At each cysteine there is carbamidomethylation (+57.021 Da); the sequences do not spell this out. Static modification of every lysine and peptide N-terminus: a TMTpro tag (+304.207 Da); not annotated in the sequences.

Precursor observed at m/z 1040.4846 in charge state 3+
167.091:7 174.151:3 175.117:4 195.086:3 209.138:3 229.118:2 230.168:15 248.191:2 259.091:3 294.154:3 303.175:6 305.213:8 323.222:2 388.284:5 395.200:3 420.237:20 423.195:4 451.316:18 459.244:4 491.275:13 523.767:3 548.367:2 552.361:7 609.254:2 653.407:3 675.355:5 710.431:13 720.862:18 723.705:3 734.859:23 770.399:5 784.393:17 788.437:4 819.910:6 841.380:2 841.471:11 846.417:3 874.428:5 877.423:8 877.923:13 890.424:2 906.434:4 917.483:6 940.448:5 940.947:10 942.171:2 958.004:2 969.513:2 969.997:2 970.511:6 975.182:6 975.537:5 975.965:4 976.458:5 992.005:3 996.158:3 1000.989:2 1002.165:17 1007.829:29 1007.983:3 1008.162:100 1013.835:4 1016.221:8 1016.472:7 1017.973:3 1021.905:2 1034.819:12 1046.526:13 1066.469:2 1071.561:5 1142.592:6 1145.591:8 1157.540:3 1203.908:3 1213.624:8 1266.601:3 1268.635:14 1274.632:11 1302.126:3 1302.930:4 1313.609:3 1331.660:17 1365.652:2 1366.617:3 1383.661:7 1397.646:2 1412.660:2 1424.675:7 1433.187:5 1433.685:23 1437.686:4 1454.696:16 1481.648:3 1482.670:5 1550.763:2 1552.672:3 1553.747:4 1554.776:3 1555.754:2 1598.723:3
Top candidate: DAPSLEEVEGHVADGS[Phospho]ATEMGTTK [high, 99%]
Modifications: phosphorylation on S16
Molecular formula: C115[13C]14H210N29[15N]4O51PS
Precursor error: -11.0 ppm
Share of listed intensity explained: 65%
Bond coverage: 21 of 23
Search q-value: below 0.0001
Protein: Condensin complex subunit 2 (NCAPH, Q15003)
Organism: Homo sapiens
Observed mass: 3118.432 Da
Residues the ladder does not order: P3-S4, G15-S16
Assignments: int(GH-CO) 167.091, int(GH) 195.086, int(EV) 229.118, int(EE) 259.091, int(GHV) 294.154, intact tag 305.213, b_1 420.237, int(VEGH) 423.195, y_1 451.316, b_2 491.275, y_2 552.361, y_3 653.407, b_4 675.355, y_4 710.431, b_11^2+ 734.859, b_12^2+ 784.393, b_5 788.437, b_13^2+ 819.910, y_5 841.471, y_15-H3PO4^2+ 874.428, b_14^2+ 877.423, b_14^2+ isotope 877.923, b_6 917.483, b_16-H3PO4^2+ 940.448, b_16-H3PO4^2+ isotope 940.947, y_6 970.511, b_17-H3PO4^2+ 975.965, b_17-H3PO4^2+ isotope 976.458, precursor-H3PO4^3+ 1007.829, precursor-H3PO4^3+ isotope 1008.162, precursor-NH3^3+ 1034.819, b_7 1046.526, b_18-H2O^2+ 1066.469, y_7 1071.561, y_8 1142.592, b_8 1145.591, y_10-H3PO4 1268.635, b_9 1274.632, b_10 1331.660, y_10 1366.617, y_11-H3PO4 1383.661, y_12-H3PO4 1454.696, y_11 1481.648, y_12 1552.672

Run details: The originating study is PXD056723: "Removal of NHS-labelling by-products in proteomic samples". Species listed for the study: Homo sapiens and Bos taurus. Experimental condition: strain: Expi293; material: cell line tryptic peptides; treatment: pooled quench conditions; extract: phosphopeptide enriched (Zr IMAC); pooled channels: Tris, hydroxylamine, methylamine quench. Proteolysis was carried out with trypsin. Instrument: Orbitrap Ascend; fragmentation: HCD.